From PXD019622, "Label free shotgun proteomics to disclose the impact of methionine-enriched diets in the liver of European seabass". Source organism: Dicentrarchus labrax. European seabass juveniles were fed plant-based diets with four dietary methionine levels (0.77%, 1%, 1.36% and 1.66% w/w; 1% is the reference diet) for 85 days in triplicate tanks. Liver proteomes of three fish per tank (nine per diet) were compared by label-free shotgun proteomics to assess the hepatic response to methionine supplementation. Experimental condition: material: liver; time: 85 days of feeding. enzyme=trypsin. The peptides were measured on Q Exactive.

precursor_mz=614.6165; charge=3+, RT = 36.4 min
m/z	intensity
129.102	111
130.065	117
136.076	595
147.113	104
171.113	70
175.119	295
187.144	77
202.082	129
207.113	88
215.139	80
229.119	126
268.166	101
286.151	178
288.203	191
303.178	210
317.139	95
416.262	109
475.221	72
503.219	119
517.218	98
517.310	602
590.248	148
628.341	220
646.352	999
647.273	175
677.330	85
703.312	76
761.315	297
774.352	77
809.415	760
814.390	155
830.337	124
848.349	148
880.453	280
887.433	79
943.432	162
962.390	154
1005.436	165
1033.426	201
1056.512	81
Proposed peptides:
- RC[Carbamidomethyl]WSGNSNAYETIQR (secure)
Molecular formula: C76H116N26O26S
Calculated mass: 1840.8275 Da
Error: +0.1 ppm
Bond coverage: 13 of 14
Observed mass: 1840.828 Da
Order not fixed by the main ion series: R1-C2
Peak labels: 175.119 = y1 | 303.178 = y2 | 416.262 = y3 | 517.310 = y4 | 646.352 = y5 | 809.415 = y6 | 880.453 = y7 | 317.139 = b2 | 503.219 = b3 | 590.248 = b4 | 647.273 = b5 | 761.315 = b6 | 848.349 = b7 | 962.390 = b8 | 1033.426 = b9 | 517.218 = b9^2 | 286.151 = y2-17 | 628.341 = y5-18 | 830.337 = b7-18 | 475.221 = a3 | 1005.436 = a9 | 187.144 = int TI-28 | 202.082 = int NS | 215.139 = int TI | 136.076 = immonium Y